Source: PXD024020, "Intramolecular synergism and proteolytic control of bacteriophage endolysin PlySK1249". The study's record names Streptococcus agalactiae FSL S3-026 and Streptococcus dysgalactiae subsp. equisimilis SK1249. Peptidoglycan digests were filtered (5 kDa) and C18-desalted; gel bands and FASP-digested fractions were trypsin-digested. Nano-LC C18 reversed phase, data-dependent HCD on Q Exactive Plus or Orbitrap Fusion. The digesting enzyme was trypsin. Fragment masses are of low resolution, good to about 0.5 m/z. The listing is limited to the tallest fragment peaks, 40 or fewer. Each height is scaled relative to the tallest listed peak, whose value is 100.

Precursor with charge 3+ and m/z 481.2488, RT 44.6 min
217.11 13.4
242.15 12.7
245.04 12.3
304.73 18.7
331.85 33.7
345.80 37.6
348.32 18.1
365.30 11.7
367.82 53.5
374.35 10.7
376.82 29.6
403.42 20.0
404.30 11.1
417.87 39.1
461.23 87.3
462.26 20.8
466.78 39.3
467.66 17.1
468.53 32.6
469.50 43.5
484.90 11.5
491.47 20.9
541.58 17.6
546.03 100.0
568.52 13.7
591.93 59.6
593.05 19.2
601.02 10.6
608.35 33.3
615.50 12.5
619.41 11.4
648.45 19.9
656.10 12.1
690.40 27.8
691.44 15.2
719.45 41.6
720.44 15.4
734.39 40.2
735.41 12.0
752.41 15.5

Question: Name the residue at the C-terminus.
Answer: K, lysine.

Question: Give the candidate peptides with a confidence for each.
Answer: IKVDYAGSFGDAAK
Chance of being right: 0.99

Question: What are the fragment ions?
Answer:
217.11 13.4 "unassigned"
242.15 12.7 "b2"
245.04 12.3 "unassigned"
304.73 18.7 "y6(2+)"
331.85 33.7 "unassigned"
345.80 37.6 "b6(2+)"
348.32 18.1 "y7(2+)"
365.30 11.7 "b7-H2O(2+)"
367.82 53.5 "unassigned"
374.35 10.7 "b7(2+)"
376.82 29.6 "y8(2+)"
403.42 20.0 "unassigned"
404.30 11.1 "unassigned"
417.87 39.1 "b8(2+)"
461.23 87.3 "y5"
462.26 20.8 "y5 M+1"
466.78 39.3 "unassigned"
467.66 17.1 "unassigned"
468.53 32.6 "unassigned"
469.50 43.5 "unassigned"
484.90 11.5 "unassigned"
491.47 20.9 "b9(2+)"
541.58 17.6 "unassigned"
546.03 100.0 "unassigned"
568.52 13.7 "b11-H2O(2+)"
591.93 59.6 "unassigned"
593.05 19.2 "unassigned"
601.02 10.6 "y12(2+)"
608.35 33.3 "y6"
615.50 12.5 "unassigned"
619.41 11.4 "b5"
648.45 19.9 "b13(2+)"
656.10 12.1 "unassigned"
690.40 27.8 "b6"
691.44 15.2 "b6 M+1"
719.45 41.6 "unassigned"
720.44 15.4 "unassigned"
734.39 40.2 "unassigned"
735.41 12.0 "unassigned"
752.41 15.5 "y8"

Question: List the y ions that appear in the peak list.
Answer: y5, y6, y7, y8 and y12.

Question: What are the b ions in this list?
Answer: b2, b5, b6, b7, b8, b9 and b13.

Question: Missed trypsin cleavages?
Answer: The missed-cleavage count is 1, with no cut after K2.